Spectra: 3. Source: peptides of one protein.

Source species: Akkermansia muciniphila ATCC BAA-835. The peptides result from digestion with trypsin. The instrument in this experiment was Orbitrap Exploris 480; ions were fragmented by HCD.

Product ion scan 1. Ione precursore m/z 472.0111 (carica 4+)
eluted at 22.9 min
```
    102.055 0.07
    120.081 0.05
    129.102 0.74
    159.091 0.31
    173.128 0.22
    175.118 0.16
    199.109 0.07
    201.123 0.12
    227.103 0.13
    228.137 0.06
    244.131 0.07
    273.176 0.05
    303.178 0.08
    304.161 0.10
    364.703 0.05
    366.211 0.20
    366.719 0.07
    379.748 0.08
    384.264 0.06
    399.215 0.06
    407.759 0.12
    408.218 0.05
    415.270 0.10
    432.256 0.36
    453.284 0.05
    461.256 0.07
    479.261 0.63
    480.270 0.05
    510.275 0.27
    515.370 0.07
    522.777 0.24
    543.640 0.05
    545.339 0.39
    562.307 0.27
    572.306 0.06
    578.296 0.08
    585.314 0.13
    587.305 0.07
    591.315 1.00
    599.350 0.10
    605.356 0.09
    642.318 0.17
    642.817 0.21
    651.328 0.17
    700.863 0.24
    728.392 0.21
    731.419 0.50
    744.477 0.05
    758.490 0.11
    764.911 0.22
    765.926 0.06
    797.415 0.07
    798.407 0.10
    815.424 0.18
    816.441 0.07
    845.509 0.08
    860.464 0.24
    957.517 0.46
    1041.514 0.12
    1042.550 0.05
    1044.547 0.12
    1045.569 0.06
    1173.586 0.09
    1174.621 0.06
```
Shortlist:
1. ISGVKVQESPEWLKER (high)
Interpreted peaks: 102.06 -> Imm-E, 159.09 -> Imm-W, 173.13 -> a2, 175.12 -> y1, 199.11 -> internal PE-CO, 201.12 -> b2, 227.10 -> internal PE, 244.13 -> internal SGV, 273.18 -> y4++, 304.16 -> y2, 366.21 -> y5++, 432.26 -> y3, 479.26 -> y7++, 510.28 -> y12+++, 522.78 -> y8++, 545.34 -> y4, 562.31 -> y14+++, 578.30 -> y9-H2O++, 587.31 -> y9++, 591.32 -> y15+++, 642.32 -> y10-H2O++, 642.82 -> y10-NH3++, 651.33 -> y10++, 700.86 -> y11++, 731.42 -> y5, 764.91 -> y12++, 860.46 -> y6, 957.52 -> y7, 1044.55 -> y8, 1173.59 -> y9

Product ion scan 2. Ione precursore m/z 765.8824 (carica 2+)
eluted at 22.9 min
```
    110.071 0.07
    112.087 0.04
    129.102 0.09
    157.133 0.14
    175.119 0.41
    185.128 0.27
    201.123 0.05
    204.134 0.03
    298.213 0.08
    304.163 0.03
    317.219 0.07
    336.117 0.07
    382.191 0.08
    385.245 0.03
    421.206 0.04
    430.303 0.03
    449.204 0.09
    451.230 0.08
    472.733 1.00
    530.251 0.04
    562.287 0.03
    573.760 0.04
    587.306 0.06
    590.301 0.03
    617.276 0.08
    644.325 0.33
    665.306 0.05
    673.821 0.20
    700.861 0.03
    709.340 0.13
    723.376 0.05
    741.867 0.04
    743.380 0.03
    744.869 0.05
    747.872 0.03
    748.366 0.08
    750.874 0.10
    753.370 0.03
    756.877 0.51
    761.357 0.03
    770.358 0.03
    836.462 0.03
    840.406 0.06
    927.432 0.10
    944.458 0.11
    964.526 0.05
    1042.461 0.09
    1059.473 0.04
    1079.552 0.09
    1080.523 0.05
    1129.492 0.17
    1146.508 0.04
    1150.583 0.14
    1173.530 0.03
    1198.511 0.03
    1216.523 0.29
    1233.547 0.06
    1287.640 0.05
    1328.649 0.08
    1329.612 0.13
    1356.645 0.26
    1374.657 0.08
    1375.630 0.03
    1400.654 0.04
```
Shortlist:
1. LALSSDSSYRFER (high)
Interpreted peaks: 112.09 -> Imm-R-NH3, 157.13 -> a2, 175.12 -> y1, 185.13 -> b2, 201.12 -> internal LS, 298.21 -> b3, 304.16 -> y2, 385.25 -> b4, 451.23 -> y3, 472.73 -> y7++, 530.25 -> y8++, 573.76 -> y9++, 587.31 -> b6, 590.30 -> y4-NH3, 617.28 -> y10++, 665.31 -> y11-NH3++, 673.82 -> y11++, 709.34 -> y12++, 753.37 -> y5-NH3, 756.88 -> p-H2O++, 840.41 -> y6-NH3, 927.43 -> y7-NH3, 944.46 -> y7, 1042.46 -> y8-NH3, 1059.47 -> y8, 1080.52 -> b10, 1129.49 -> y9-NH3, 1146.51 -> y9, 1216.52 -> y10-NH3, 1233.55 -> y10, 1328.65 -> a12, 1329.61 -> y11-NH3, 1356.65 -> b12, 1400.65 -> y12-NH3
Further peaks fit a co-eluting peptide: MIHADQLSKEFGR (2+), giving 382.19 -> b3, 723.38 -> y6, 836.46 -> y7, 964.53 -> y8, 1079.55 -> y9, 1150.58 -> y10, 1287.64 -> y11

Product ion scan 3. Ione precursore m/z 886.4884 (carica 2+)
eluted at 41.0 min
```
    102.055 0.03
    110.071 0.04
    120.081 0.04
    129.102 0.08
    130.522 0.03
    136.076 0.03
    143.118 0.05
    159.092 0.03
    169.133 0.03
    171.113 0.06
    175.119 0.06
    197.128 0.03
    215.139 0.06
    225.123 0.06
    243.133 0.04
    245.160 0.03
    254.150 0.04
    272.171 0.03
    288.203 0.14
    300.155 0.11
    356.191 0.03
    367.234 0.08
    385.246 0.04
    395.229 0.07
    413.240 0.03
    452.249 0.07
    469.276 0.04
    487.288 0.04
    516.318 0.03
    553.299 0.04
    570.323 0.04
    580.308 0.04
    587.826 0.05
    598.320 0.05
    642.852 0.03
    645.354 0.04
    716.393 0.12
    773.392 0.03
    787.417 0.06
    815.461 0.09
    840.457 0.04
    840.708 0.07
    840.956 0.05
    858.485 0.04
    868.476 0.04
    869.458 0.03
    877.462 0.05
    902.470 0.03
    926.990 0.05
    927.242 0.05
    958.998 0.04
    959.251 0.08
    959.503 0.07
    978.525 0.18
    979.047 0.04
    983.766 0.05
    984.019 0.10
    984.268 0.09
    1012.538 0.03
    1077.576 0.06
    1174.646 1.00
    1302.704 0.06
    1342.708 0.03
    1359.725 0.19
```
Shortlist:
1. ELGLGQPVYVAELDLR (high)
Interpreted peaks: 102.06 -> a1, 136.08 -> Imm-Y, 143.12 -> internal LG-CO, 169.13 -> internal PV-CO, 171.11 -> internal LG, 175.12 -> y1, 197.13 -> internal PV, 215.14 -> a2, 225.12 -> b2-H2O, 243.13 -> b2, 288.20 -> y2, 300.16 -> b3, 356.19 -> internal GLGQ, 385.25 -> a4, 395.23 -> b4-H2O, 413.24 -> b4, 452.25 -> b5-H2O, 516.32 -> y4, 570.32 -> a6, 580.31 -> b6-H2O, 587.83 -> y10++, 598.32 -> b6, 642.85 -> y11-H2O++, 645.35 -> y5, 716.39 -> y6, 815.46 -> y7, 978.53 -> y8, 1174.65 -> y10, 1302.70 -> y11, 1342.71 -> y12-NH3, 1359.73 -> y12

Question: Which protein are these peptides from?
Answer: Phenylalanine--tRNA ligase beta subunit (pheT, B2UP38).

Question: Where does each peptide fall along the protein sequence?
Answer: ISGVKVQESPEWLKER (222-237), LALSSDSSYRFER (351-363), ELGLGQPVYVAELDLR (711-726).

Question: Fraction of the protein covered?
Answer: 45 of 839 amino acid residues (5%).